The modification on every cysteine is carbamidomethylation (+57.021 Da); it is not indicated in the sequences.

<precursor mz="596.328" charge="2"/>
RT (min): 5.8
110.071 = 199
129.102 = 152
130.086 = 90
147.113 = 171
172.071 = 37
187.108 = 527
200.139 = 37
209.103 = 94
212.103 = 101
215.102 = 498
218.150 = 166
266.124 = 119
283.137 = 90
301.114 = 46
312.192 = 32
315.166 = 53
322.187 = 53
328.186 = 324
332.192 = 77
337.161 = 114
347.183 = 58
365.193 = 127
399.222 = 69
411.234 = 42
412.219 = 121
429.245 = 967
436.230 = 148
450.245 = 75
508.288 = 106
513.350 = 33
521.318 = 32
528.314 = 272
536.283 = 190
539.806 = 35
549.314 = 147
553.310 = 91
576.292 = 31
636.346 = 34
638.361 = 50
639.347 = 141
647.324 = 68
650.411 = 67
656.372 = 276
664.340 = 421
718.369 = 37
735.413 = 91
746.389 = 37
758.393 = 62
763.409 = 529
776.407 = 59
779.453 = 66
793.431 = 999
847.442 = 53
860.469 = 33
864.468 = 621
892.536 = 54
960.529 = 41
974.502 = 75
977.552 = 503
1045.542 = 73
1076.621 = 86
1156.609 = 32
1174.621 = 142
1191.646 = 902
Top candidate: DVLAHQVPNAK - 0.99
PTMs: none
Molecular formula: C52H86N16O16
Matched intensity: 90%
Backbone bonds with an ion: 10 of 10
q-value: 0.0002
Labelled peaks:
110.071  imm. H
129.102  y1-H2O
130.086  y1-NH3
147.113  y1
187.108  a2
200.139  y2-H2O
209.103  internal AH
212.103  internal PN
215.102  b2
218.150  y2
266.124  internal HQ
283.137  internal PNA
315.166  y3-NH3
322.187  internal LAH
328.186  b3
332.192  y3
337.161  internal AHQ
365.193  internal HQV
399.222  b4
411.234  y4-H2O
412.219  y4-NH3
429.245  y4
436.230  internal AHQV
450.245  internal LAHQ
508.288  a5
528.314  y5
536.283  b5
636.346  a6
639.347  y6-NH3
656.372  y6
664.340  b6
735.413  a7
746.389  b7-NH3
763.409  b7
776.407  y7-NH3
793.431  y7
847.442  y8-NH3
860.469  b8
864.468  y8
960.529  y9-NH3
974.502  b9
977.552  y9
1045.542  b10
1076.621  y10
1191.646  p

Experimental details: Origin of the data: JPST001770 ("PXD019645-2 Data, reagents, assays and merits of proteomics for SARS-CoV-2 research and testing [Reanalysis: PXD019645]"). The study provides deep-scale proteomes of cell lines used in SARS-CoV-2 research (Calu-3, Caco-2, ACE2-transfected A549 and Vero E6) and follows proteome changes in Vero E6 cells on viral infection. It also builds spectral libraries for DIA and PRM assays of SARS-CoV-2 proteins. The sample was digested using trypsin. Spectra from Orbitrap Fusion Lumos.